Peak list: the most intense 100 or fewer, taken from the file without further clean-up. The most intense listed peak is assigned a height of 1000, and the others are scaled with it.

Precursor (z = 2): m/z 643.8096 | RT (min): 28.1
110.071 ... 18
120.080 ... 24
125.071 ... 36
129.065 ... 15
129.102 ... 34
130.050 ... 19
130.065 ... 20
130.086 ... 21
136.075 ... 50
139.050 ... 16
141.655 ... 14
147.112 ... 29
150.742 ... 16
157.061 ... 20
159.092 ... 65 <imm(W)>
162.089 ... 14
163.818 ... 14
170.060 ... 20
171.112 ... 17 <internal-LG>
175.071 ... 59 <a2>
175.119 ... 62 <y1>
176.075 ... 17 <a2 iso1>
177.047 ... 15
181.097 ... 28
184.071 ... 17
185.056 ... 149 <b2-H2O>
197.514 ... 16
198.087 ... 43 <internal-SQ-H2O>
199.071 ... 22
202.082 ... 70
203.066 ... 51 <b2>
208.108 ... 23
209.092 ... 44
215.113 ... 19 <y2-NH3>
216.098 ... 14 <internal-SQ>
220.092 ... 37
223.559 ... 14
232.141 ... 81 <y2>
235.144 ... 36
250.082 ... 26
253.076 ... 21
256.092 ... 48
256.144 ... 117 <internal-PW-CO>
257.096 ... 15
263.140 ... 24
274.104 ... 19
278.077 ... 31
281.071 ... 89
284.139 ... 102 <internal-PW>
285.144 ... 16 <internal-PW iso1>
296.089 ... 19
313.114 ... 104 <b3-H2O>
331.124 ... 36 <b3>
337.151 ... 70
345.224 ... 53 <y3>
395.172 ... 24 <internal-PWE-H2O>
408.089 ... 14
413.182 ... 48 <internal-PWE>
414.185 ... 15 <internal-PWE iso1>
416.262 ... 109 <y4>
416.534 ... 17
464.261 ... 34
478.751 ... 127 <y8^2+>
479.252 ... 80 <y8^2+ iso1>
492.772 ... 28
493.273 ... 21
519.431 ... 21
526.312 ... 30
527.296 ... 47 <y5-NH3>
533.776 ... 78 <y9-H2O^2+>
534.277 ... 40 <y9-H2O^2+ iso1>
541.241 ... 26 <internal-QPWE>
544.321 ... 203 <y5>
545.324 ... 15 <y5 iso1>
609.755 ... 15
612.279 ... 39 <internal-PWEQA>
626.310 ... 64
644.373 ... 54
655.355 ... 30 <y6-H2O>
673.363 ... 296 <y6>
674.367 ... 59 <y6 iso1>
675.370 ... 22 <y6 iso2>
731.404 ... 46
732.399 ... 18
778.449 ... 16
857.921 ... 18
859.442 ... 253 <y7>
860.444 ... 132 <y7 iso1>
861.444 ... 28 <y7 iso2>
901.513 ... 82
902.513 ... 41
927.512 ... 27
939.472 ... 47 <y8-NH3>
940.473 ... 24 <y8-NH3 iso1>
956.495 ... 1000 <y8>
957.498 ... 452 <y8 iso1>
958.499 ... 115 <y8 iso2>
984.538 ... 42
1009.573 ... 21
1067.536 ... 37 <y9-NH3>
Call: DSQPWEQALGR (99%)
Modifications: none | Calculated mass: 1285.6051 Da | Precursor error: -0.4 ppm | Matched intensity: 72% | Residues whose order the peaks leave open: D1-S2
Likely interfering peptide: DTGLGLSPTASLR, 2+, precursor 644.35. Ions: b3 274.104, y6 644.373, y7 731.404, y9 901.513

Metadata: Protein cleavage by trypsin. The peptides were measured on Q Exactive.